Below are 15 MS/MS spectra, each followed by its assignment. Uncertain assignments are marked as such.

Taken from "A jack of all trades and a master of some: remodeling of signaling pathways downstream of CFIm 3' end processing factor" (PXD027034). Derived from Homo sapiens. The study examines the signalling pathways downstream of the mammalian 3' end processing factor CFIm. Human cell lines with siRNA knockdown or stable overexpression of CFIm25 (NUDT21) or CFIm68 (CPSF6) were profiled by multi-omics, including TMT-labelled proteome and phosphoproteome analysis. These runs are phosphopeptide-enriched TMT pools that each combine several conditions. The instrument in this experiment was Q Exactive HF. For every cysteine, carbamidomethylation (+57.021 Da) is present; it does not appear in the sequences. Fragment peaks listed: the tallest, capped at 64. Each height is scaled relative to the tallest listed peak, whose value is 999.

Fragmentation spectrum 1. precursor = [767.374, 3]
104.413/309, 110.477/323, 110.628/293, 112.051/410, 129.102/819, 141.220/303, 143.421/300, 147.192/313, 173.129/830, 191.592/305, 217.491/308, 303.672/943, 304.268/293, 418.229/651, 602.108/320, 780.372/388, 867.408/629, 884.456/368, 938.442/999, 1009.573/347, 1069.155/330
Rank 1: no confident match

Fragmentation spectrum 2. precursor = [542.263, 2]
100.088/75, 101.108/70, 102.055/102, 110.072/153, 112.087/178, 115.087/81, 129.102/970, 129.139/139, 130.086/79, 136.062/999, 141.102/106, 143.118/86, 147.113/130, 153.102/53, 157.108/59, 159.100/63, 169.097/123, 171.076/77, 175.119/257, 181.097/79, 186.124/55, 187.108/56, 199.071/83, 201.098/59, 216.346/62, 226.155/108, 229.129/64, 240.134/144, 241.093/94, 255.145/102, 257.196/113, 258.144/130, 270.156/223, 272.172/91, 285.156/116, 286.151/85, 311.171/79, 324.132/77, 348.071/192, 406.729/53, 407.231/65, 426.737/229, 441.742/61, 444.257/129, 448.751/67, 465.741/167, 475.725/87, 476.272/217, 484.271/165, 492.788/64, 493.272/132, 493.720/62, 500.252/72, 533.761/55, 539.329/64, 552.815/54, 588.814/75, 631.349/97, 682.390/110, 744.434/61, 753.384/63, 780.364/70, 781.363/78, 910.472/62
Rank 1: unassigned

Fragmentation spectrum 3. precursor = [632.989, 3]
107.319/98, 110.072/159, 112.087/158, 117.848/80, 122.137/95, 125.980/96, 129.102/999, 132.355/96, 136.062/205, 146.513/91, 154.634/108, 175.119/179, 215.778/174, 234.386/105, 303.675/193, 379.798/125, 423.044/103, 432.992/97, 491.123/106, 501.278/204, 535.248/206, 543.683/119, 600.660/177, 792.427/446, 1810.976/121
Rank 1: unknown

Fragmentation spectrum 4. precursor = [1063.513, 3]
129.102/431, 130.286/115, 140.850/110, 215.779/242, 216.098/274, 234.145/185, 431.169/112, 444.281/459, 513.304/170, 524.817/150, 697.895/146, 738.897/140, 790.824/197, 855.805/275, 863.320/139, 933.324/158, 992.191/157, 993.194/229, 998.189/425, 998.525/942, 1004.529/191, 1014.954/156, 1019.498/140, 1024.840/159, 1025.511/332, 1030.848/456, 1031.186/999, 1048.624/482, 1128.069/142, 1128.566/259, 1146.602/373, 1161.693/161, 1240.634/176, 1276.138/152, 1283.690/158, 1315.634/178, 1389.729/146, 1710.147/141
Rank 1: unassigned

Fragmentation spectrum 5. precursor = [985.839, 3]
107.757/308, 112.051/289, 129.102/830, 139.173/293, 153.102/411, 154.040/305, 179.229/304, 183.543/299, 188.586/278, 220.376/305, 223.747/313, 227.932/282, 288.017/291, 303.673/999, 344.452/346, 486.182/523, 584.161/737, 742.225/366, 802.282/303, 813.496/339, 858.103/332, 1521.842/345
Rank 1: none found

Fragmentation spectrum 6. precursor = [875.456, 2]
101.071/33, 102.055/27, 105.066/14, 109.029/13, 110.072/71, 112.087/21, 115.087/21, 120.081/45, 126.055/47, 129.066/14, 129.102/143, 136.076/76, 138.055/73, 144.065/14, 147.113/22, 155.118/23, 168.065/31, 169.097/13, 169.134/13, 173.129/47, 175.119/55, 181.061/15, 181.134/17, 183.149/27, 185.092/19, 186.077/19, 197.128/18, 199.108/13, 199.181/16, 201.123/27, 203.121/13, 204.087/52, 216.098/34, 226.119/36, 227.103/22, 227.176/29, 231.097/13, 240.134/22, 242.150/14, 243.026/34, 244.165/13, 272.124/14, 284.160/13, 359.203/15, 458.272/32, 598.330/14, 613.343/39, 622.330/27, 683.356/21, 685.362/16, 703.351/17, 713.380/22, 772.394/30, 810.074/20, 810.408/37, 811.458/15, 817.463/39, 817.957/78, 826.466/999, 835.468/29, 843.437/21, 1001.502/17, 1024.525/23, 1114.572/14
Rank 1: no reliable match

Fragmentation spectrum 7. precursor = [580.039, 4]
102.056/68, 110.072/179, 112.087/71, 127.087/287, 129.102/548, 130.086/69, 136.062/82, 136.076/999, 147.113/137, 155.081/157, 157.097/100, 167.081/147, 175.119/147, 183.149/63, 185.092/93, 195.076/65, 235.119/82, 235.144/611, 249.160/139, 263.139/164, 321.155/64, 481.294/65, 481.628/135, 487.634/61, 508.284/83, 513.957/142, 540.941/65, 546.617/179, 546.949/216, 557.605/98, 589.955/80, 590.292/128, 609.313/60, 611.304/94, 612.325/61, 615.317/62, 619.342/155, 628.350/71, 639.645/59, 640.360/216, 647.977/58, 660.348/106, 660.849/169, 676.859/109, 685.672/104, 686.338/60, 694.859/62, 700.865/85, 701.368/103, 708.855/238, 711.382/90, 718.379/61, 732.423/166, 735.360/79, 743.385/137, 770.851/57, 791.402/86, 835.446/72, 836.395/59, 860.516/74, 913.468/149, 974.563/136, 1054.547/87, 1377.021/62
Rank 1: VYISSPHSS(ph)PAHNKLATATGAK
ID confidence: moderate, 75%
Other contenders: VYISSPHS(ph)SPAHNKLATATGAK - very low, 15%; VYISS(ph)PHSSPAHNKLATATGAK - very low, 5%
Positional isomers that this scan does not fully resolve.
Protein: WD repeat-containing protein 11 (WDR11, Q9BZH6)
Location: 201-222
Identified fragments for the leading candidate:
110.07: immonium H
129.10: y1-H2O
130.09: y1-NH3
136.08: immonium Y
147.11: y1
235.14: a2
263.14: b2
557.61: y16^3
589.96: y17^3
590.29: y17^3 iso1
619.34: y7
640.36: y13^2
647.98: b18^3
685.67: y20^3
718.38: y15-H3PO4^2
732.42: y8
835.45: y17-H3PO4^2
860.52: y9
974.56: y10

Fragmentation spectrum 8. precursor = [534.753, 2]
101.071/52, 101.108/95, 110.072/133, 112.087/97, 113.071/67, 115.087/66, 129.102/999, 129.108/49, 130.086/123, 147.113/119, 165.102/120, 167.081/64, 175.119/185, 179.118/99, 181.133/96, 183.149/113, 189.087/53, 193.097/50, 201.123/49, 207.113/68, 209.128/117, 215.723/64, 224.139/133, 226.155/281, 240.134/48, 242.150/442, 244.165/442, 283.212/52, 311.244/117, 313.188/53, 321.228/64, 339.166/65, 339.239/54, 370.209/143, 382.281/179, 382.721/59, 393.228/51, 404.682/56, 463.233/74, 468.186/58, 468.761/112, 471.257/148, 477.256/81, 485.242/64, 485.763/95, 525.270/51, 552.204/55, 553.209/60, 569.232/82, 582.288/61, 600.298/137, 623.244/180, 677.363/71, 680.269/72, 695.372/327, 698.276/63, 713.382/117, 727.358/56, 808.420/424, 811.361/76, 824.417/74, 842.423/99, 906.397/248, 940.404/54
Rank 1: no peptide assigned

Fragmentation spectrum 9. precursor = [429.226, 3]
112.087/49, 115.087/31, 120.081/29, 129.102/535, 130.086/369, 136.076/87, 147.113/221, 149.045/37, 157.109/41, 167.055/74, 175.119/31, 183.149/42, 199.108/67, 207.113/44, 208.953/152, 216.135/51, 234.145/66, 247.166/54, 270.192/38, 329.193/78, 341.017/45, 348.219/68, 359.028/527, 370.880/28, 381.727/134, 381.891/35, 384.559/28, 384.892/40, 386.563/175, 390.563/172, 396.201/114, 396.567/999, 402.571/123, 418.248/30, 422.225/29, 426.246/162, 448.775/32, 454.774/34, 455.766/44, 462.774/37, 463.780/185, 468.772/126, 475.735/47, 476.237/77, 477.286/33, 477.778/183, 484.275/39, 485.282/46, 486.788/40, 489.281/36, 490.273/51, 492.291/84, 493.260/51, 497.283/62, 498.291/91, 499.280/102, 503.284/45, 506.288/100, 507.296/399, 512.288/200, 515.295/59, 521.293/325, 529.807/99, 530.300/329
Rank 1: RLSS(ph)LRASTSK
ID confidence: low, 60%
Other contenders: RLS(ph)SLRASTSK - low, 40%
Positional isomers that this scan does not fully resolve.
Protein: Small ribosomal subunit protein eS6 (RPS6, P62753)
Location: 233-243
Identified fragments for the leading candidate:
112.09: immonium R-NH3
129.10: y1-H2O
130.09: y1-NH3
147.11: y1
216.14: y2-H2O
234.15: y2
270.19: b2
348.22: b6-H3PO4^2
381.73: y7^2
396.57: precursor-H3PO4^3
422.23: y4
426.25: b4-H3PO4
476.24: b8^2
477.78: b9-H3PO4^2
493.26: y5
521.29: b10-H3PO4^2

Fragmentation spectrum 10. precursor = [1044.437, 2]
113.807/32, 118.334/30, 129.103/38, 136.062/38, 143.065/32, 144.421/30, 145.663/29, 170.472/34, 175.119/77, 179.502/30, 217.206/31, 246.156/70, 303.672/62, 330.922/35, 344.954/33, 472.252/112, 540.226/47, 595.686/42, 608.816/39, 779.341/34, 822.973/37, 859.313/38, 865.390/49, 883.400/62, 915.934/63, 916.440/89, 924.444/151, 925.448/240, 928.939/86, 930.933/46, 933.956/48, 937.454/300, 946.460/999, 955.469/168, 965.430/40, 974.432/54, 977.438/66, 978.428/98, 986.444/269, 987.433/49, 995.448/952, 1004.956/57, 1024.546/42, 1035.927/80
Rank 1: unidentified

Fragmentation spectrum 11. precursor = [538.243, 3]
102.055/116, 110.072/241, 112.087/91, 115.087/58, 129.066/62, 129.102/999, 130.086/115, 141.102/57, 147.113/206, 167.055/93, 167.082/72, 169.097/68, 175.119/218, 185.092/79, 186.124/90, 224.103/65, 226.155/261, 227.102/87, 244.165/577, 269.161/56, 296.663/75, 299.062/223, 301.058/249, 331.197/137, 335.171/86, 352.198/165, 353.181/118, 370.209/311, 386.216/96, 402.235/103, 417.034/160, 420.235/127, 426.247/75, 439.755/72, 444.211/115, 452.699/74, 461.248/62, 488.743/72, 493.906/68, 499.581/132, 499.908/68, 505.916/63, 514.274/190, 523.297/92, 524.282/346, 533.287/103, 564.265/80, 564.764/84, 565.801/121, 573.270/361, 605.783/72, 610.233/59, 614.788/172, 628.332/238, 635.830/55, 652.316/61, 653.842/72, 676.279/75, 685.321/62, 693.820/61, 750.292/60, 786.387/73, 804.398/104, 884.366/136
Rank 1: KGTT(ph)PPRS(ph)PEASPK
ID confidence: high, 90%
Other contenders: KGT(ph)TPPRS(ph)PEASPK - very low, 5%
Positional isomers that this scan does not fully resolve.
Protein: Junctophilin-1 (JPH1, Q9HDC5)
Location: 458-471
Identified fragments for the leading candidate:
102.06: immonium E
112.09: immonium R-NH3
129.10: y1-H2O
130.09: y1-NH3
147.11: y1
169.10: b2-NH3
186.12: b2
226.16: y2-H2O
244.17: y2
269.16: b3-H2O
331.20: y3
370.21: b4-H3PO4
402.24: y4
444.21: b8-H3PO4^2
524.28: y10-H3PO4^2
564.27: y10-H2O^2
564.76: y10-NH3^2
573.27: y10^2
614.79: y11-H3PO4^2
628.33: y6
676.28: b12-H2O^2
693.82: y13-H3PO4^2

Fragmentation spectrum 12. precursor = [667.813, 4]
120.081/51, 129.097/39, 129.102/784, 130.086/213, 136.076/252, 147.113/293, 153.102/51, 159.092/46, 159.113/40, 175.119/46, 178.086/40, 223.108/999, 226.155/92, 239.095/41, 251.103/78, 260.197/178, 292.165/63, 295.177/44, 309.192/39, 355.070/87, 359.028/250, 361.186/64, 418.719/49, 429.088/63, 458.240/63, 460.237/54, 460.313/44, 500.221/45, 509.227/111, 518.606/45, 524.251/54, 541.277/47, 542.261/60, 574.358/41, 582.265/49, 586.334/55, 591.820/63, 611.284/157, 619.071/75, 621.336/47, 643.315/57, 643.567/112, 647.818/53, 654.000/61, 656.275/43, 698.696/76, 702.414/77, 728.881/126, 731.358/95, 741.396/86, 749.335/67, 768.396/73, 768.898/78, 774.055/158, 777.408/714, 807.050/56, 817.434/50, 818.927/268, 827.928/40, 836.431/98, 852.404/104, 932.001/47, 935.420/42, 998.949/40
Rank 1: SYKYS(ph)PKT(ph)PPRWAEDQNSLLK
ID confidence: high, 95%
Other contenders: S(ph)YKYSPKT(ph)PPRWAEDQNSLLK - very low, 5%
Positional isomers that this scan does not fully resolve.
Identified fragments for the leading candidate:
129.10: y1-H2O
130.09: y1-NH3
136.08: immonium Y
147.11: y1
159.09: immonium W
223.11: a2
226.16: internal PK
251.10: b2
260.20: y2
292.17: internal YK
361.19: b3-H2O
418.72: b7-H3PO4^2
460.31: y4
509.23: b8-H3PO4^2
518.61: y13^3
524.25: b4-H2O
542.26: b4
574.36: y5
611.28: b5-H3PO4
643.32: precursor-H3PO4^4
643.57: precursor-H3PO4^4 iso1
654.00: y16^3
656.28: b15^3
702.41: y6
728.88: y12^2
768.40: y13-H2O^2
768.90: y13-NH3^2
777.41: y13^2
817.43: y7
818.93: y14-H3PO4^2
836.43: b7-H3PO4
998.95: b16-H3PO4^2

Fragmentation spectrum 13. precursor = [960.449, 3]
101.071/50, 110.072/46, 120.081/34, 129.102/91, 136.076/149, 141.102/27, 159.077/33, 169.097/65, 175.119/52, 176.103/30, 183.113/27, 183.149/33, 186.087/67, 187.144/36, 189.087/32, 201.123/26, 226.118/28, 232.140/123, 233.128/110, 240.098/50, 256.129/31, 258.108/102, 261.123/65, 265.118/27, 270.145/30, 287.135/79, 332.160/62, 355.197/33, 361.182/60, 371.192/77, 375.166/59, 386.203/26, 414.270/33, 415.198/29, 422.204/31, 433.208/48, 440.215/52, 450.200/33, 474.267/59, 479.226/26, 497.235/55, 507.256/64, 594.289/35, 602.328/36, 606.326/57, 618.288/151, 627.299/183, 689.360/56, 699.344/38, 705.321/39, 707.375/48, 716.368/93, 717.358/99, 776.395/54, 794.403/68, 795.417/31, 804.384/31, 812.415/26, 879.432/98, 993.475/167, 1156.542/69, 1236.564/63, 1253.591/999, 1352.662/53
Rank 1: unknown

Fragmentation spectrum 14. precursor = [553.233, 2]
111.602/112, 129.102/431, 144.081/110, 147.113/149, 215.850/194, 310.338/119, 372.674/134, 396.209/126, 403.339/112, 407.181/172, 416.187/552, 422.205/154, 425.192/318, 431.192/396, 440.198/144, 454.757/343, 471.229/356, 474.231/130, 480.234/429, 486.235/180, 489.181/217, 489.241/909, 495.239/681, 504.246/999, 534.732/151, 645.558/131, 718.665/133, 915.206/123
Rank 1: no peptide assigned

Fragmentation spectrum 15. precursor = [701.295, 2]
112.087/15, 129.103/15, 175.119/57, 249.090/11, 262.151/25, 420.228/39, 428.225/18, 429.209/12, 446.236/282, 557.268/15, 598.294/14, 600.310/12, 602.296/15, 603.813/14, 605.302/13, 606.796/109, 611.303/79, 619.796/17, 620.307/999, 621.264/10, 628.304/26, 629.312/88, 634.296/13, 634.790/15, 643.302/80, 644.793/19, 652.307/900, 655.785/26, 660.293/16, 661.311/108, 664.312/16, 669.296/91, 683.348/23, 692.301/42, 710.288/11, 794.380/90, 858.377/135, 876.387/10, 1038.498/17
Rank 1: M(ox)TSERAPS(ph)PSSR
ID confidence: very high, 98%
Other contenders: nothing close
Protein: Serine/arginine repetitive matrix protein 2 (SRRM2, Q9UQ35)
Location: 2419-2430
Identified fragments:
112.09: immonium R-NH3
175.12: y1
249.09: b2
262.15: y2
420.23: y8-H3PO4^2
428.23: y4-H2O
429.21: y4-NH3
446.24: y4
557.27: b5-CH4SO
621.26: b5
628.30: b6-CH4SO
652.31: precursor-H3PO4^2
664.31: a6
669.30: precursor-CH4SO^2
683.35: y7-H3PO4
692.30: b6
710.29: y6
858.38: b8-H3PO4